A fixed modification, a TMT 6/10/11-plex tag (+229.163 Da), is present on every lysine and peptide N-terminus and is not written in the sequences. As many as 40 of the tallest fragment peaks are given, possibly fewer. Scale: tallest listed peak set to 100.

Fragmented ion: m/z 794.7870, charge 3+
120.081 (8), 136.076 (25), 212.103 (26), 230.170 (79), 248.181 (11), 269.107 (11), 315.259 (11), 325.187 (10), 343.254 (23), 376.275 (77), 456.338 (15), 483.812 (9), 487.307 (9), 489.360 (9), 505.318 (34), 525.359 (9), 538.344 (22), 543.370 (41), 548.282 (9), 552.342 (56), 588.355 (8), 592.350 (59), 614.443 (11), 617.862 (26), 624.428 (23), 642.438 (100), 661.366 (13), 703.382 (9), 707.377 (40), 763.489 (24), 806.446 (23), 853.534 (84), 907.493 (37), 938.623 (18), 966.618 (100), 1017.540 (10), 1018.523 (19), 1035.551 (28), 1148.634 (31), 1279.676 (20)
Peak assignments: 376.28 y1 +K, 505.32 y2 +E, 592.35 y3 +S, 707.38 y4 +D, 806.45 y5 +V, 907.49 y6 +T, 1035.55 y7 +Q, 1148.63 y8 +I, 1279.68 y9 +M, 343.25 b1 +I, 456.34 b2 +L, 543.37 b3 +S, 642.44 b4 +V, 853.53 b6 +PN, 966.62 b7 +L, 552.34 b8^2 +H, 617.86 b9^2 +M, 487.31 y2-H2O, 1017.54 y7-H2O, 1018.52 y7-NH3, 525.36 b3-H2O, 624.43 b4-H2O, 315.26 a1, 614.44 a4, 938.62 a7, 212.10 int. PN, 269.11 int. HM, 325.19 int. PNL, 230.17 cleaved tag
Sequence: ILSVPNLHMIQTVDSEK 0.99
Mods: only the fixed ones
Calculated mass: 2381.3394 Da
Mass error: -0.1 ppm
Protein match: Pyridoxal phosphate homeostasis protein (Dmel\CG1983, Q9VA97)
Position in protein: 103-119
Protein's organism: Drosophila melanogaster
Observed mass: 2381.339 Da

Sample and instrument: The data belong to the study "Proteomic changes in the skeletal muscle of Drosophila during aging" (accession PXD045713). Source species: Drosophila melanogaster. The digestion used trypsin. The instrument in this experiment was Orbitrap Fusion; ions were fragmented by HCD.